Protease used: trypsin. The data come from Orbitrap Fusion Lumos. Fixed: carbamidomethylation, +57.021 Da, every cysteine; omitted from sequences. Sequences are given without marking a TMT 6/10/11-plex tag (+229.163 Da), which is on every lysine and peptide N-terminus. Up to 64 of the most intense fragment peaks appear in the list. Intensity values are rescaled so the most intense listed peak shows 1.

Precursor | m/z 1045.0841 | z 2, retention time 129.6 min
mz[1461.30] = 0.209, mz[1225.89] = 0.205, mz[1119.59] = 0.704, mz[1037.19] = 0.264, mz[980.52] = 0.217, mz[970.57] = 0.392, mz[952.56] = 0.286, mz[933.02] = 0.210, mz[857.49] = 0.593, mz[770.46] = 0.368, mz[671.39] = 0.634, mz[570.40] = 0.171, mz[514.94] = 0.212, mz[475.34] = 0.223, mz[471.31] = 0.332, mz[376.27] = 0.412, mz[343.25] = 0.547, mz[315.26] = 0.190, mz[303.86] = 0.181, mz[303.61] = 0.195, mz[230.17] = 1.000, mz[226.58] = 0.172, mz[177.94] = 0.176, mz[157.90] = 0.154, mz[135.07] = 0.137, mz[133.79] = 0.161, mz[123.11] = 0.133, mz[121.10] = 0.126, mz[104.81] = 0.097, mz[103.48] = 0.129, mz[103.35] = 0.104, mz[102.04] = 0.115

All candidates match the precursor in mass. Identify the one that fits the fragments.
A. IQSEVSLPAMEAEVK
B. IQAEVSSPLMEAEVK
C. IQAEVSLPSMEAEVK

Chosen: C (IQAEVSLPSMEAEVK).

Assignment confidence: 0.99
Matched peaks: 376.27: y_1, 475.34: y_2, 1119.59: y_8, 343.25: b_1, 471.31: b_2, 671.39: b_4, 770.46: b_5, 857.49: b_6, 970.57: b_7, 952.56: b_7-H2O, 315.26: a_1, 230.17: whole tag